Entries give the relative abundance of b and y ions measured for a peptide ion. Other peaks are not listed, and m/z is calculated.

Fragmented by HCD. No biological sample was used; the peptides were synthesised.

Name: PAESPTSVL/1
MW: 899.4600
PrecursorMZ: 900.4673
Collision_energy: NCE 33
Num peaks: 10
169.097 51 b2+
231.170 5 y2+
298.140 81 b3+
385.172 100 b4+
482.225 16 b5+
516.303 94 y5+
583.272 34 b6+
603.335 13 y6+
670.304 27 b7+
769.373 24 b8+

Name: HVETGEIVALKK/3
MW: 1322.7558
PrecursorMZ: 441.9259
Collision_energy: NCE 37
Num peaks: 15
147.113 21 y1+
230.168 5 y4++
237.135 100 b2+
275.208 73 y2+
279.702 9 y5++
336.244 1 y6++
366.177 23 b3+
388.292 32 y3+
459.329 84 y4+
467.225 14 b4+
524.246 39 b5+
558.397 51 y5+
653.289 92 b6+
671.481 7 y6+
766.373 18 b7+

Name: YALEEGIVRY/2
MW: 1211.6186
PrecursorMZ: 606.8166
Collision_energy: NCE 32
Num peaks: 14
182.081 4 y1+
235.108 86 b2+
338.182 11 y2+
348.192 13 b3+
437.251 16 y3+
477.234 4 b4+
550.335 7 y4+
607.356 77 y5+
736.399 97 y6+
865.441 100 y7+
875.451 2 b8+
978.525 86 y8+
1031.552 2 b9+
1049.563 31 y9+

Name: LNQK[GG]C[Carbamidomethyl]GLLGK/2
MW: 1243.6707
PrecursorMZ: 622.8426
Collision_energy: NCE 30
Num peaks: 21
147.113 18 y1+
204.134 100 y2+
228.134 29 b2+
317.218 48 y3+
356.193 12 b3+
430.302 7 y4+
445.250 4 y7++
464.737 1 b7++
487.324 27 y5+
509.279 29 y8++
566.301 54 y9++
598.331 8 b4+
647.354 70 y6+
758.361 4 b5+
815.383 6 b6+
889.492 49 y7+
928.467 16 b7+
1017.551 29 y8+
1041.551 14 b8+
1098.572 3 b9+
1131.594 10 y9+

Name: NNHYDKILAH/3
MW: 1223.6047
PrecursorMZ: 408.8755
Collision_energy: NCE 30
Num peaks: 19
156.077 100 y1+
227.114 39 y2+
227.145 6 y4++
229.093 2 b2+
291.192 6 y5++
340.198 43 y3+
348.706 2 y6++
366.152 8 b3+
430.237 6 y7++
443.214 1 b7++
453.282 18 y4+
498.767 9 y8++
529.215 2 b4+
555.788 3 y9++
581.377 3 y5+
644.242 7 b5+
696.404 3 y6+
772.337 3 b6+
859.467 3 y7+

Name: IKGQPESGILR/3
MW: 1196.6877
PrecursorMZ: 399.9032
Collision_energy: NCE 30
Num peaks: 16
175.119 18 y1+
201.147 1 y3++
242.186 5 b2+
262.663 3 b5++
288.203 20 y2+
386.222 7 y7++
401.287 9 y3+
427.266 15 b4+
458.309 34 y4+
524.319 4 b5+
542.809 6 y10++
545.341 100 y5+
653.362 2 b6+
674.383 10 y6+
771.436 8 y7+
797.415 1 b8+

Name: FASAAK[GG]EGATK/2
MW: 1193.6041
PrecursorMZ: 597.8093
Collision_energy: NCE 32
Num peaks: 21
147.113 9 y1+
219.113 49 b2+
248.160 9 y2+
306.145 15 b3+
319.198 4 y3+
374.203 2 y6++
376.219 14 y4+
377.182 2 b4+
409.722 18 y7++
445.241 13 y8++
448.219 2 b5+
488.757 38 y9++
505.262 27 y5+
524.275 13 y10++
690.357 5 b6+
747.400 33 y6+
818.437 61 y7+
889.474 37 y8+
947.458 3 b9+
976.506 100 y9+
1047.543 18 y10+

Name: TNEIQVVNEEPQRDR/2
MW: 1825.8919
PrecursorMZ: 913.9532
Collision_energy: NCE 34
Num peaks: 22
175.119 66 y1+
216.098 47 b2+
290.146 11 y2+
345.140 100 b3+
458.225 27 b4+
522.247 8 y8++
571.781 9 y9++
586.283 19 b5+
621.315 11 y10++
671.358 40 y5+
685.352 29 b6+
741.887 47 y12++
800.401 15 y6+
806.408 16 y13++
863.429 8 y14++
1027.505 15 b9+
1043.486 12 y8+
1142.555 9 y9+
1241.623 7 y10+
1369.682 7 y11+
1537.760 5 b13+
1652.787 29 b14+

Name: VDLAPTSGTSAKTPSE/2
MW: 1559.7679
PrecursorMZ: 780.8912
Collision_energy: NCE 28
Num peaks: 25
148.060 2 y1+
215.103 9 b2+
235.092 3 y2+
328.187 64 b3+
332.145 31 y3+
399.224 25 b4+
433.193 8 y4+
496.277 2 b5+
533.257 1 y11++
561.288 7 y5+
581.783 100 y12++
597.324 1 b6+
617.302 16 y13++
632.325 4 y6+
673.844 2 y14++
684.356 2 b7+
719.357 6 y7+
820.405 3 y8+
877.426 8 y9+
964.458 9 y10+
1065.506 5 y11+
1128.589 1 b12+
1162.559 61 y12+
1229.637 9 b13+
1233.596 5 y13+

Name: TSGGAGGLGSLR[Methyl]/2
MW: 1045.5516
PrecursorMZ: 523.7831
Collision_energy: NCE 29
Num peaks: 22
189.087 24 b2+
189.135 4 y1+
246.108 2 b3+
302.219 3 y2+
303.130 7 b4+
337.203 1 y7++
372.722 3 y8++
374.167 8 b5+
389.251 5 y3+
401.233 2 y9++
429.743 7 y10++
446.272 45 y4+
473.259 8 y11++
488.210 1 b7+
559.356 14 y5+
601.294 2 b8+
616.378 31 y6+
673.399 100 y7+
744.436 24 y8+
801.458 27 y9+
858.479 76 y10+
945.511 6 y11+